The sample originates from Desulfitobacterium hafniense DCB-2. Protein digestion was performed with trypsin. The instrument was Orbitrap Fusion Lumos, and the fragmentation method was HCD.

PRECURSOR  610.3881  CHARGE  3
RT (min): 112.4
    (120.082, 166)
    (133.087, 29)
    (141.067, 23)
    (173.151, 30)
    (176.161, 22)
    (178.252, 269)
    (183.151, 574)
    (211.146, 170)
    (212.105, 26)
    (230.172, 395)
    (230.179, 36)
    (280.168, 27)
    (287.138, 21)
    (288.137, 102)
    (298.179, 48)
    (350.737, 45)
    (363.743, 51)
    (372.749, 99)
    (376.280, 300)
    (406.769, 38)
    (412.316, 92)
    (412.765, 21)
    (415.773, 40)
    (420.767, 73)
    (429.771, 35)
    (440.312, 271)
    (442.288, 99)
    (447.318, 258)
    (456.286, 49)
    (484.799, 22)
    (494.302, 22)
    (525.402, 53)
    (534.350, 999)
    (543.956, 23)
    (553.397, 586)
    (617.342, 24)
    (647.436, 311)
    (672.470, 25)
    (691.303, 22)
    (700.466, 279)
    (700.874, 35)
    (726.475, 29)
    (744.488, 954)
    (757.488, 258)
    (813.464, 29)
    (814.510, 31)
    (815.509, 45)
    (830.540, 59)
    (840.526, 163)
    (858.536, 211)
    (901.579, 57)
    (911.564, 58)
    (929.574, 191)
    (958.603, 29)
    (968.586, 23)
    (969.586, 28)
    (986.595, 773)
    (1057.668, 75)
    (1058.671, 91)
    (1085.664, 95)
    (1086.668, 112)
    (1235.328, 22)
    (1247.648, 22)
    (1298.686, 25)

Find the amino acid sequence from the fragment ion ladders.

Precursor neutral mass is 1828.142 Da (m/z 610.3881, charge state 3+).

Beginning at water plus a proton (19.018), read the y ions from the C-terminus:
y1 376.280: +357.262 = K(+229.16)
y2 447.318: +71.038 = A
y3 534.350: +87.032 = S
y4 647.436: +113.086 = L/I
y5 744.488: +97.052 = P
Intact peptide (MH+) less the final y ion: 1084.66 = a gap of unknown composition

Starting from a proton (1.007), the b series reads from the N-terminus:
b2 440.312: +439.305 = perhaps L/I + P, after taking off the terminal +229.16 (order unknown)
b3 553.397: +113.085 = L/I
b4 700.466: +147.069 = F
b5 757.488: +57.022 = G
b6 858.536: +101.048 = T
b7 929.574: +71.038 = A
b8 986.595: +57.021 = G
b9 1085.664: +99.069 = V

Putting the steps together: [gap 439.305]LFGTAGVPLSAK[TMT6plex]. This is not a full sequence. I and L are not distinguished.

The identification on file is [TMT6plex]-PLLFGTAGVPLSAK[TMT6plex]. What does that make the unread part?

439.305 = [TMT6plex]-PL (calculated 439.300)
Its calculated mass is 1828.123 Da, and the precursor gives 1828.142.

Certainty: 99%
Peak annotations: 120.082 is immonium F, 183.151 is internal PL-CO, 211.146 is internal PL, 230.172 is intact tag, 280.168 is internal PLS-H2O, 287.138 is internal GTAG, 298.179 is internal PLS, 363.743 is y5-H2O^2, 372.749 is y5^2, 376.280 is y1, 412.316 is a2, 440.312 is b2, 447.318 is y2, 525.402 is a3, 534.350 is y3, 553.397 is b3, 647.436 is y4, 672.470 is a4, 700.466 is b4, 726.475 is y5-H2O, 744.488 is y5, 757.488 is b5, 830.540 is a6, 840.526 is b6-H2O, 858.536 is b6, 901.579 is a7, 911.564 is b7-H2O, 929.574 is b7, 958.603 is a8, 968.586 is b8-H2O, 969.586 is b8-H2O isotope, 986.595 is b8, 1057.668 is a9, 1058.671 is a9 isotope, 1085.664 is b9, 1086.668 is b9 isotope